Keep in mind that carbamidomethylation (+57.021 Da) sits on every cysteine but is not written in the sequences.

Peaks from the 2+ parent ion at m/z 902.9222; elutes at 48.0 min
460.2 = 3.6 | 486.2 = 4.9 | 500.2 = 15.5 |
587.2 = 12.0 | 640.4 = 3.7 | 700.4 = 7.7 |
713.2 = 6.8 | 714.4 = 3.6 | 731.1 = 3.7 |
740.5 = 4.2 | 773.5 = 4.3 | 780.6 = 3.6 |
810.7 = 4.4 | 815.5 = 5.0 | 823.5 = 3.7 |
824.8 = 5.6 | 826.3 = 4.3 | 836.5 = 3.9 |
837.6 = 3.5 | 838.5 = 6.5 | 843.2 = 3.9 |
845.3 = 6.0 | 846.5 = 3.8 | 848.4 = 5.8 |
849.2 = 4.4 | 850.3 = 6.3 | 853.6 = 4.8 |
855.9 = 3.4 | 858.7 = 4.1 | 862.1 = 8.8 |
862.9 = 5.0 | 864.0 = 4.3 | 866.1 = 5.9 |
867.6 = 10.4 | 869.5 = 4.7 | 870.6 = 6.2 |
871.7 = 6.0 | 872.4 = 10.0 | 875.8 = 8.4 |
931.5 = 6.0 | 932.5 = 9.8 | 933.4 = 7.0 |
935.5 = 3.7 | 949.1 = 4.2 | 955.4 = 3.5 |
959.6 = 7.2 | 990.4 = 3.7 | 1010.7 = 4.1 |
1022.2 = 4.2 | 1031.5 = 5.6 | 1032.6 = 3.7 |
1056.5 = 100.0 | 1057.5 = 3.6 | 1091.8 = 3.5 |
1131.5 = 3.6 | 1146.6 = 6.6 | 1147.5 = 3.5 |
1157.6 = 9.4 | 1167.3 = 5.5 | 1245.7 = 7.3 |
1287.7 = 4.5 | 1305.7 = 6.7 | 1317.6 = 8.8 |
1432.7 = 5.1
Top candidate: ALSTDCTPSGDLSPLS(fo)R, probability 0.85
Modified residues: formylation on S16
Monoisotopic mass: 1803.8309 Da
Mass error: -0.6 ppm
Matched intensity: 48%
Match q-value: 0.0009
Precursor neutral mass: 1803.830 Da
Interpreted peaks:
m/z 1056.5: y_10
m/z 500.2: y_4
m/z 587.2: y_5
m/z 867.6: y_16^2
m/z 872.4: y_8
m/z 1157.6: y_11
m/z 1317.6: y_12
m/z 700.4: y_6
m/z 959.6: y_9
m/z 933.4: b_9
m/z 1305.7: b_13
m/z 1432.7: y_13
m/z 815.5: y_7
m/z 990.4: b_10
m/z 1057.5: y_10+i
m/z 460.2: a_5

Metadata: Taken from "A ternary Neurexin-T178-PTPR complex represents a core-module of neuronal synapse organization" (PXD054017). The study's record names Mus musculus and Rattus norvegicus. Enzyme: trypsin. Low-resolution MS/MS; allow 0.5 m/z on fragment masses.